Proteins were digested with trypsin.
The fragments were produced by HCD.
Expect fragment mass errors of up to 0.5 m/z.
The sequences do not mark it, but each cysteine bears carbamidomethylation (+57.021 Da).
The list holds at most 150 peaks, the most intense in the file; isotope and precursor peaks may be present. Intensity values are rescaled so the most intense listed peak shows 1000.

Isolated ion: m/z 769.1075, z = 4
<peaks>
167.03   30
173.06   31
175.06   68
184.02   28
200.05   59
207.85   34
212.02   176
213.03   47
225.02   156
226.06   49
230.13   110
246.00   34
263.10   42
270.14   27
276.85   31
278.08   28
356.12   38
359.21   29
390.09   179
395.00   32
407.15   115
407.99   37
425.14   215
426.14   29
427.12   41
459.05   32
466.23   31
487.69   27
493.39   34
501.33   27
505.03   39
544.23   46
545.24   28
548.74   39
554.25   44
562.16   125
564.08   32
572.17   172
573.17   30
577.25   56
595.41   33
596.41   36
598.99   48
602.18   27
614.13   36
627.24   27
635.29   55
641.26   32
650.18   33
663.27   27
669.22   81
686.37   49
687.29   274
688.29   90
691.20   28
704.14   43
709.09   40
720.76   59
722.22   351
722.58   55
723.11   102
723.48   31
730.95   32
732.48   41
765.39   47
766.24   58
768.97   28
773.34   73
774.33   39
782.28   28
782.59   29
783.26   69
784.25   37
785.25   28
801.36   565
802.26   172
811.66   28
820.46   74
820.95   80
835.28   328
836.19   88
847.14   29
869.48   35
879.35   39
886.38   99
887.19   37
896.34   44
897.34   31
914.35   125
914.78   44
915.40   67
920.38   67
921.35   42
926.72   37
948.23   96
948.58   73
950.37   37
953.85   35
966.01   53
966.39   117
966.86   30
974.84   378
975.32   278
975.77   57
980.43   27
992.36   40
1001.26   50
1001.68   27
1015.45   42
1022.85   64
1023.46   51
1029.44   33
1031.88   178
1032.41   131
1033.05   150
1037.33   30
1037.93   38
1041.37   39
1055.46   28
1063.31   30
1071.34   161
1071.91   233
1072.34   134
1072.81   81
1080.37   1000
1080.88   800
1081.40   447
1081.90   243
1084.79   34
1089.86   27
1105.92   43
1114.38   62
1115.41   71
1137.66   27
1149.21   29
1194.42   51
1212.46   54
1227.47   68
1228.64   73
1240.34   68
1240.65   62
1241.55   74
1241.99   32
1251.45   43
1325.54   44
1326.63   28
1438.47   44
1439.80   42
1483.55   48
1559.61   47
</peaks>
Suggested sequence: HSTVFDNLPNPD(-18.01)DRKDYELLCGDNTR
Conf.: 60%
Other contenders: HSTVFDNLPNPDD(-18.01)RKDYELLCGDNTR, 25%
Peaks accounted for (top candidate):
  175.06 y1
  225.02 b2
  390.09 y3
  407.15 b4-H2O
  407.99 b4-H2O M+1
  425.14 b4
  426.14 b4 M+1
  562.16 y5
  572.17 b5
  573.17 b5 M+1
  669.22 b6-H2O
  687.29 b6
  688.29 b6 M+1
  722.22 y6
  783.26 b7-H2O
  801.36 b7
  802.26 b7 M+1
  835.28 y7
  836.19 y7 M+1
  886.38 a8
  896.34 b8-H2O
  914.35 b8
  966.39 y16-NH3++ or y16-H2O++
  974.84 y16++
  1031.88 y17++
  1071.34 y18-H2O++
  1080.37 y18++
  1251.45 y21++
  1483.55 y12